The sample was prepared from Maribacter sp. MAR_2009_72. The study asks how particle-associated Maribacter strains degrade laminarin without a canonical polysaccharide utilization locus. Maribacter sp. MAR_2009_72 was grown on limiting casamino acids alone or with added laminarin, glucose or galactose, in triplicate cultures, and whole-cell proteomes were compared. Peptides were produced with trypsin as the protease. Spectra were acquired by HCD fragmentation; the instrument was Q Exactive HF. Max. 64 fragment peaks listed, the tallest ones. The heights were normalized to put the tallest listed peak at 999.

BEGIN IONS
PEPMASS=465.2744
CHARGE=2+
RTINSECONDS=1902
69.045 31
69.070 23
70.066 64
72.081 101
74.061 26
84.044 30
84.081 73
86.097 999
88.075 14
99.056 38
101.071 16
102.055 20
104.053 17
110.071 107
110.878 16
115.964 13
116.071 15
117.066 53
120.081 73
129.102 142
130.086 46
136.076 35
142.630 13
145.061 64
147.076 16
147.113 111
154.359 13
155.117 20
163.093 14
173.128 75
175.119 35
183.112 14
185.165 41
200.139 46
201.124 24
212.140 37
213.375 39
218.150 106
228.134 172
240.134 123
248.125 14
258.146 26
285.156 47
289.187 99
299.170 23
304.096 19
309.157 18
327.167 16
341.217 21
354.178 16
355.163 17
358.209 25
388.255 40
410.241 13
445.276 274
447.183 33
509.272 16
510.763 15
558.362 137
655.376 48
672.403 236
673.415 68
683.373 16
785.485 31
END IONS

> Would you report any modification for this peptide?
The answer is no.

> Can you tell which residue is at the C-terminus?
Lysine, written K.

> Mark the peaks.
147.11 y1, 218.15 y2, 289.19 y3, 388.26 y4, 445.28 y5, 558.36 y6, 672.40 y7, 785.49 y8, 145.06 b2, 258.15 b3, 129.10 y1-18, 130.09 y1-17, 200.14 y2-18, 201.12 y2-17, 655.38 y7-17, 240.13 b3-18, 354.18 b4-18, 355.16 b4-17, 117.07 a2, 228.13 internal-IN, 285.16 internal-NLG, 299.17 internal-GVAA, 341.22 internal-INL, 72.08 immonium V, 84.08 immonium K-17, 86.10 immonium L/I

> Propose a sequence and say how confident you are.
GSINLGVAAK (near certain, 99%)

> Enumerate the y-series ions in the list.
y1, y2, y3, y4, y5, y6, y7 and y8.

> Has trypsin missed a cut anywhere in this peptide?
Missed cleavages: none.